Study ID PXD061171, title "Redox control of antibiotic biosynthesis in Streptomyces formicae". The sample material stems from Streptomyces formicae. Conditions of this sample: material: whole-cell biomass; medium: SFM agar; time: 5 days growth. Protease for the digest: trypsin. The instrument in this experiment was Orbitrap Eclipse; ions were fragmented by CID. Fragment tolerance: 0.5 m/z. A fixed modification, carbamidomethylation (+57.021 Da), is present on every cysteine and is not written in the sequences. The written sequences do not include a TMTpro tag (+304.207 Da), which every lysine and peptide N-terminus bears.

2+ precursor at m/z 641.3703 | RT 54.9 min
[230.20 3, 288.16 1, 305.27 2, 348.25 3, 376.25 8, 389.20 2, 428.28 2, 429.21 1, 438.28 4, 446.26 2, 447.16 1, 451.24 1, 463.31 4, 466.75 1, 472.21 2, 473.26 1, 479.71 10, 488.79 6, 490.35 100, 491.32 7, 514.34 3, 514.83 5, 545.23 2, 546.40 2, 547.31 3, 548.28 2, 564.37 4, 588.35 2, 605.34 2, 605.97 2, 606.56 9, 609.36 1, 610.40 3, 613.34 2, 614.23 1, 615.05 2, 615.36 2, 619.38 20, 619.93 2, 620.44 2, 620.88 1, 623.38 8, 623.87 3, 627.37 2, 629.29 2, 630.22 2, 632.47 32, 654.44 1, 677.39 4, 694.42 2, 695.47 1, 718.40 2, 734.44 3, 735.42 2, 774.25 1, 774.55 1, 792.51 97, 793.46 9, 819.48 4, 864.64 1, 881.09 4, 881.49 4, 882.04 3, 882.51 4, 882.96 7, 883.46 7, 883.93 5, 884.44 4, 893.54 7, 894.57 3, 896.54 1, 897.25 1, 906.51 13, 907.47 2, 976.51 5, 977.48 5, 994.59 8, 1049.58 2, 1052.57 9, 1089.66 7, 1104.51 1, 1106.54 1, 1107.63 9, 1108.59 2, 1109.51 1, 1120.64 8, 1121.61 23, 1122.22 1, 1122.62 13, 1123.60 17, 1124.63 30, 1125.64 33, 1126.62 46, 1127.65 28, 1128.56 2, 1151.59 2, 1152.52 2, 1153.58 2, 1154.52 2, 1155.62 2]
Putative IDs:
#1 ASTLDTTIR: 0.99
Theoretical neutral mass: 1280.7261 Da
Precursor mass error: -0.0 ppm
Intensity explained: 45%
Taxon: Streptomyces formicae
Precursor neutral mass: 1280.726 Da
Peptide ends: one end was not made by the enzyme
Order taken from the database: none
Peak identities: 490.35 -> y4; 792.51 -> b5; 632.47 -> p-H2O++; 906.51 -> y8; 1107.63 -> b8; 793.46 -> b5 isotope; 994.59 -> b7; 376.25 -> b1; 1089.66 -> b8-H2O; 893.54 -> b6; 491.32 -> y4 isotope; 976.51 -> b7-H2O; 819.48 -> y7; 677.39 -> b4; 564.37 -> b3; 463.31 -> b2; 894.57 -> b6 isotope; 348.25 -> a1; 546.40 -> b3-H2O; 605.34 -> y5; 389.20 -> y3; 907.47 -> y8 isotope; 1108.59 -> b8 isotope